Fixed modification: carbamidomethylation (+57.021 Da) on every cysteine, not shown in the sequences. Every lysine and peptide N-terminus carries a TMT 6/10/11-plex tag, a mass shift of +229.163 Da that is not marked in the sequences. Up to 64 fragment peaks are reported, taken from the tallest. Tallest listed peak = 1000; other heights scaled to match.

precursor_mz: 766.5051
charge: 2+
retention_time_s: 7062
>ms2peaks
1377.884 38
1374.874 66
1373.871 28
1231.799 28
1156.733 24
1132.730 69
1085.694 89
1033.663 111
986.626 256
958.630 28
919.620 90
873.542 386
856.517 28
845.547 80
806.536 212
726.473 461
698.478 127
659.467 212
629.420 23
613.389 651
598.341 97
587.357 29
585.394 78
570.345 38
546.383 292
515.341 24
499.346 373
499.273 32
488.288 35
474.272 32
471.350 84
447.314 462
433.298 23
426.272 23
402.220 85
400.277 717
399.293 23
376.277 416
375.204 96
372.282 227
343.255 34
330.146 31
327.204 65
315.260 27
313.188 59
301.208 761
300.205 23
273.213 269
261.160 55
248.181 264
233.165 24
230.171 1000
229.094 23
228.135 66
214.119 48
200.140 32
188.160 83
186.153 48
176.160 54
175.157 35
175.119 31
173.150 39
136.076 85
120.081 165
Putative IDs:
  AVVNLFLVAK - very high, 99%
Elemental formula: C68[13C]8H128N14[15N]2O16
Matched intensity: 86%
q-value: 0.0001
Protein: Vesicular inhibitory amino acid transporter (Slc32a1, O35633)
Residues: 380-389
Taxon: Mus musculus
Order not shown by the fragments: none
Labelled peaks: y1 (376.277), y2 (447.314), y3 (546.383), y4 (659.467), y5 (806.536), y6 (919.620), y7 (1033.663), y8 (1132.730), y9 (1231.799), b1 (301.208), b2 (400.277), b3 (499.346), b4 (613.389), b5 (726.473), b6 (873.542), b7 (986.626), b8 (1085.694), b9 (1156.733), b6-NH3 (856.517), a1 (273.213), a2 (372.282), a3 (471.350), a4 (585.394), a5 (698.478), a6 (845.547), a7 (958.630), int. NL-CO (200.140), int. VN (214.119), int. NL (228.135), int. LF-CO (233.165), int. LF (261.160), int. VVN (313.188), int. VNL (327.204), int. NLF (375.204), int. VVNL (426.272), int. VNLF (474.272), int. NLFL (488.288), immonium F (120.081), whole tag (230.171)

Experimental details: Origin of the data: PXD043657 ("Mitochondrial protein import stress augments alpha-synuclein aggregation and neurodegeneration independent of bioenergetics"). The analysed material came from Mus musculus. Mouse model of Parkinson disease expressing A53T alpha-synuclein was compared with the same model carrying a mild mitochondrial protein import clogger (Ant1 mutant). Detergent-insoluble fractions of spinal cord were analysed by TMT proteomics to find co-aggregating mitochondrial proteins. The sample: material: spinal cord, Triton X-100 insoluble fraction; extract: 0.5% Triton X-100 insoluble fraction. The digest was prepared with trypsin. The instrument was Orbitrap Fusion Lumos.